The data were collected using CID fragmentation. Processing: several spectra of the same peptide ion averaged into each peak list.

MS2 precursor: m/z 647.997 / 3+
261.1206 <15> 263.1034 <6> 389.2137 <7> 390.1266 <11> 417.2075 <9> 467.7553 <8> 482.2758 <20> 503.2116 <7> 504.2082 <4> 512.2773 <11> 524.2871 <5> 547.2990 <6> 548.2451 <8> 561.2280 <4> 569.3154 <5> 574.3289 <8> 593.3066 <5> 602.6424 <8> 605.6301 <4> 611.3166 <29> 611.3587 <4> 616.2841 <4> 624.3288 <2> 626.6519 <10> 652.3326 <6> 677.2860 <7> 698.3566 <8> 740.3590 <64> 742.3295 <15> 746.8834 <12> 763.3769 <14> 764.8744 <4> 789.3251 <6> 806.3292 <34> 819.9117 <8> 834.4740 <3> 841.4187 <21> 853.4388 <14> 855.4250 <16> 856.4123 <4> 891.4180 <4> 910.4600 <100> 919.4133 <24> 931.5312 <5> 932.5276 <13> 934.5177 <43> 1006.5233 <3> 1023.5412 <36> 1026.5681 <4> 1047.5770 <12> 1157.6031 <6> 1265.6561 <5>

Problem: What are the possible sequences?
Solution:
#1 M[Oxidation]LGVMEELLGLEEGHIR, 99%

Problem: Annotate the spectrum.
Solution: 910.4600 = y8 | 740.3590 = y6 | 1023.5412 = y9 | 806.3292 = b7 | 611.3166 = y5 | 919.4133 = b8 | 841.4187 = y15^2 | 482.2758 = y4 | 855.4250 = b8-64 | 261.1206 = b2 | 742.3295 = b7-64 | 763.3769 = y13^2 | 853.4388 = y7 | 512.2773 = y9^2 | 390.1266 = int. MEE | 626.6519 = prec-64^3 | 417.2075 = b4 | 548.2451 = b5 | 389.2137 = a4 | 677.2860 = b6 | 503.2116 = int. MEEL | 593.3066 = y5-18 | 1265.6561 = y11 | 504.2082 = int. MEEL isotope | 891.4180 = a8 | 1006.5233 = y9-17 | 624.3288 = y11-18^2

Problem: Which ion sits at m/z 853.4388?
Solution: m/z 853.4388 corresponds to y7, i.e. the last 7 residues (LEEGHIR), charge 1+.

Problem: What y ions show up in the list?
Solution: y4, y5, y6, y7, y8, y9, y11, y13 and y15.

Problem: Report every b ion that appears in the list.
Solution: b2, b4, b5, b6, b7 and b8.

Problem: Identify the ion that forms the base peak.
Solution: The peak at m/z 910.4600 belongs to y8, i.e. the last 8 residues (GLEEGHIR), charge 1+.